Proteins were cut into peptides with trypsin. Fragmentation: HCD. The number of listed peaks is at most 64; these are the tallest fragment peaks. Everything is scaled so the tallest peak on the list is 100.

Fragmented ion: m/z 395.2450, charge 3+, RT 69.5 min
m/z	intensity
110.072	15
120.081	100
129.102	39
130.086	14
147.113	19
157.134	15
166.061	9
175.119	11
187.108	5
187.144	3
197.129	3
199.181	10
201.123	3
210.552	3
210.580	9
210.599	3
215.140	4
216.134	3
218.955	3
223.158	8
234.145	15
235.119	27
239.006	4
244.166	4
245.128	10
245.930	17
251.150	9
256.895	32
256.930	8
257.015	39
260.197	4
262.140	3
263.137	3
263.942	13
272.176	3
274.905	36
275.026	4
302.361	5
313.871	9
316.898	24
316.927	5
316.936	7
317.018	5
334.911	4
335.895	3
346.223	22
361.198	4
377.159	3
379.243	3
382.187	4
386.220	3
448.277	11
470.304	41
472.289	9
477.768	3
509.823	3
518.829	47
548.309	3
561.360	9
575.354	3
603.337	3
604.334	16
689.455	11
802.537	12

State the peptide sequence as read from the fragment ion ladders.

The precursor appears at m/z 395.2450 with charge 3+; its neutral mass is 1182.713 Da.

We read the y series from the C-terminus, starting from water plus a proton (19.018):
y1 147.113: +128.095 = K
y2 234.145: +87.032 = S
y4 448.277: +214.132 = a gap (could be L/I + T, in either order)
y5 561.360: +113.083 = L/I
y6 689.455: +128.095 = K
y7 802.537: +113.082 = L/I
Intact peptide (MH+) less the final y ion: 381.18 = a stretch that the mass alone does not identify

Reading from the N-terminal end, the b series starts at a proton (1.007):
b2 245.128: +244.121 = a gap (could be F + P, or L/I + M, in either order)
b3 382.187: +137.059 = H

Combined: [244.121 Da]HLKL[214.132 Da]SK. These steps give only the mass of each gap. L is written for L/I.

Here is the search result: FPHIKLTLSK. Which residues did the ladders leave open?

244.121 = FP (calculated 244.121)
214.132 = TL (calculated 214.132)
Its calculated mass is 1182.712 Da, and the precursor gives 1182.713.

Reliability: confident, 99%
Fragment matches: {"imm. H": 110.07, "imm. F": 120.08, "y1-H2O": 129.10, "y1-NH3": 130.09, "y1": 147.11, "internal LT-CO": 187.14, "internal LT-H2O": 197.13, "internal LS": 201.12, "internal LT": 215.14, "y2-H2O": 216.13, "y2": 234.15, "internal PH": 235.12, "b2": 245.13, "internal HI": 251.15, "y5-H2O++": 272.18, "y8+++": 313.87, "y9+++": 346.22, "internal HIK": 379.24, "b3": 382.19, "y4": 448.28, "y8++": 470.30, "y9-H2O++": 509.82, "y9++": 518.83, "y5": 561.36, "y6": 689.46, "y7": 802.54}